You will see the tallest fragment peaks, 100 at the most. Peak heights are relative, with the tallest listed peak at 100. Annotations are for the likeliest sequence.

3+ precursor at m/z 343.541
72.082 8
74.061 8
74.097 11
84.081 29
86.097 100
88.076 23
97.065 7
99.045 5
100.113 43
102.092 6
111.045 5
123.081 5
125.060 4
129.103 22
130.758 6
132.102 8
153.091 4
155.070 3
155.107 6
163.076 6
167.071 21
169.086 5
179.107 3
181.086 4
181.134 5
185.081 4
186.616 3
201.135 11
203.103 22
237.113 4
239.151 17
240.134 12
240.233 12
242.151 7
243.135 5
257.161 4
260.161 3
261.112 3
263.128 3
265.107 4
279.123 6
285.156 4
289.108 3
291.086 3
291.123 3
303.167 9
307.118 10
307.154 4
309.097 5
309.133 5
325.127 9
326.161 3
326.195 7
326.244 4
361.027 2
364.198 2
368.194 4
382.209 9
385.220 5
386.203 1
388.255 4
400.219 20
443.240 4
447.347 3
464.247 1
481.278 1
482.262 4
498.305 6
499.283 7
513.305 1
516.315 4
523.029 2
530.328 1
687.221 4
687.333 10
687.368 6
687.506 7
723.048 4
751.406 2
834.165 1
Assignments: 132.102 = y1, 260.161 = y2, 388.255 = y3, 516.315 = y4, 303.167 = b3, 400.219 = b4, 513.305 = b5, 242.151 = y2-H2O, 243.135 = y2-NH3, 498.305 = y4-H2O, 499.283 = y4-NH3, 285.156 = b3-H2O, 382.209 = b4-H2O, 385.220 = QKQ internal, 84.081 = immonium K-NH3, 86.097 = immonium L/I
Candidate sequences:
1. KSSPLQKQL (99%)
Calculated monoisotopic mass: 1027.6026 Da
Bonds covered: 6 of 8
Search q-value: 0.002
Neutral mass: 1027.601 Da
Residues the ladder does not order: K1-S3

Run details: The sample was prepared from Homo sapiens. Conditions of this sample: material: leukemic blasts; clinical group: acute myeloid leukemia; extract: MHC class I peptides. No protease was added before measurement. Note that the instrument was Q Exactive HF.